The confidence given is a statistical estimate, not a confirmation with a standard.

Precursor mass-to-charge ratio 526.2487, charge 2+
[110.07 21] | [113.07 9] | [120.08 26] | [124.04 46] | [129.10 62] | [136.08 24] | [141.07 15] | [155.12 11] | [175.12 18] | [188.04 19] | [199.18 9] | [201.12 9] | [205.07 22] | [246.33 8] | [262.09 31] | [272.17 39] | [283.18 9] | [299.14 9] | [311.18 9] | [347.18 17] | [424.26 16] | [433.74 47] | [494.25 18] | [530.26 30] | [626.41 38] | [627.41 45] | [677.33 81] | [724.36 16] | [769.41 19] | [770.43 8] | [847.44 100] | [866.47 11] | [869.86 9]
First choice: GM(+15.99)GLFEEPR (0.99)
PTMs: oxidation on M2
Chemical formula: C45H70N12O15S
Calculated mass: 1050.4804 Da
Mass error: +2.3 ppm
Share of listed intensity explained: 45%
Bonds covered: 6 of 8
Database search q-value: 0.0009
Protein match: Menaquinol oxidoreductase (C3Y92_18540, A0A4P6HUG8)
Protein positions: 406-414
Neutral mass: 1050.483 Da
Stretches of unproven order: G1-M2
Explained peaks:
847.44: y7
677.33: y5
272.17: y2
262.09: b3
530.26: y4
120.08: F immonium
205.07: b2
494.25: parent-CH4SO 2+
175.12: y1
141.07: b2-CH4SO

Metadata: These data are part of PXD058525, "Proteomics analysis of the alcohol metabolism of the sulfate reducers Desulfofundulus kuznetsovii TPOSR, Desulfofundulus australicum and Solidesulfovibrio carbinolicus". Recorded for this sample: material: cells; genotype: wild type; treatment: electron donor: ethanol; dose: 20 mM; medium: sulfate basal medium with cobalt and vitamin B12; time: mid-exponential phase. Digested with trypsin. Acquired on Orbitrap Exploris 480 with HCD.